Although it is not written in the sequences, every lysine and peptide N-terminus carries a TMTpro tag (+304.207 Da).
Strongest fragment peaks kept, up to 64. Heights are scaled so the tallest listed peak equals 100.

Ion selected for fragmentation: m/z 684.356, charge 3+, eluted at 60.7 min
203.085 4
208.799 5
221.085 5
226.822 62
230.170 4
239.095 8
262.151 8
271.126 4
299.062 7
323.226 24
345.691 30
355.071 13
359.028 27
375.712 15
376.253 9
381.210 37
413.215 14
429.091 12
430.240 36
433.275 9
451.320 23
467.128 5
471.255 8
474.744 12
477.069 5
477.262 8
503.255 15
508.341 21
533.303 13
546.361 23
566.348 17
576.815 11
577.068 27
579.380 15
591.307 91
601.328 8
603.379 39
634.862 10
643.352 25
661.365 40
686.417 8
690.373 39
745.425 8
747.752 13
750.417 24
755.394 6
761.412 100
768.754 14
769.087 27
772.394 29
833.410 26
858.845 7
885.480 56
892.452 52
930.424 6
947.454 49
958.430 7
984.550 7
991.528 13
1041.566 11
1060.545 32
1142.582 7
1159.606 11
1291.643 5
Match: GDNVAMVINGDQGTISR, secure, 99%
PTMs: only the fixed ones
Order not fixed by the main ion series: G1-D2, G10-D11, G13-I15, S16-R17
Ions assigned: y2 = 262.151, b2 = 477.262, y5 = 533.303, b3 = 591.307, y6-18 = 643.352, y6 = 661.365, b4 = 690.373, b5 = 761.412, y8 = 833.410, b6 = 892.452, y9-17 = 930.424, y9 = 947.454, b7 = 991.528, y10 = 1060.545, y11-17 = 1142.582, y11 = 1159.606

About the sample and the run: Proteolytic enzyme: trypsin. The instrument in this experiment was Orbitrap Fusion Lumos.